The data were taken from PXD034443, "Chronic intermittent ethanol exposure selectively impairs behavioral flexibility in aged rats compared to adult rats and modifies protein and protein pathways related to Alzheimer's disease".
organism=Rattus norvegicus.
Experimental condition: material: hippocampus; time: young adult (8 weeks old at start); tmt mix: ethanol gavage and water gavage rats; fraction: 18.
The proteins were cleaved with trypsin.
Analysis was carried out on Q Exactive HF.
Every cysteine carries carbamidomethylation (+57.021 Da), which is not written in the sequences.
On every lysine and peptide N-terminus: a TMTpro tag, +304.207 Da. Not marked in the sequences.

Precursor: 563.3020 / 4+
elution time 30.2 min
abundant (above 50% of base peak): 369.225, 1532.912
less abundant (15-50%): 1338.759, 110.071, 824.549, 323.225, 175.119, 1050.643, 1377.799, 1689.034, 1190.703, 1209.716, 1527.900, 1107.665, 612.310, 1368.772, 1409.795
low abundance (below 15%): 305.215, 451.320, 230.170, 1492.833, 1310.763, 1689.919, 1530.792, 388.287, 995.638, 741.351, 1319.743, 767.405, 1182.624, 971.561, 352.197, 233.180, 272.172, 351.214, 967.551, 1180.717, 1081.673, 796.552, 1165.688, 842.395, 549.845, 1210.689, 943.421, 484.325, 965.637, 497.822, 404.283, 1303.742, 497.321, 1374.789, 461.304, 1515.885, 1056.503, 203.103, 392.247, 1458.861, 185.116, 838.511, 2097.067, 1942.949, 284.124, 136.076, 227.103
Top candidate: SKPEGTEATEGADPPR
Reliability: high
Mods: only the fixed ones
Elemental formula: C83[13C]14H158N22[15N]4O34
Monoisotopic mass: 2249.1785 Da
Mass error: +0.2 ppm
Assignments: y1+ (175.119); y3++ (185.116); y2+ (272.172); internal PEG (284.124); cleaved tag (305.215); y3-H2O+ (351.214); y3-NH3+ (352.197); y3+ (369.225); b1+ (392.247); b3++ (461.304); y6+ (612.310); y7+ (741.351); a2+ (796.552); b2+ (824.549); y8+ (842.395); b4+ (1050.643); b5+ (1107.665); b6-H2O+ (1190.703); b7-H2O+ (1319.743)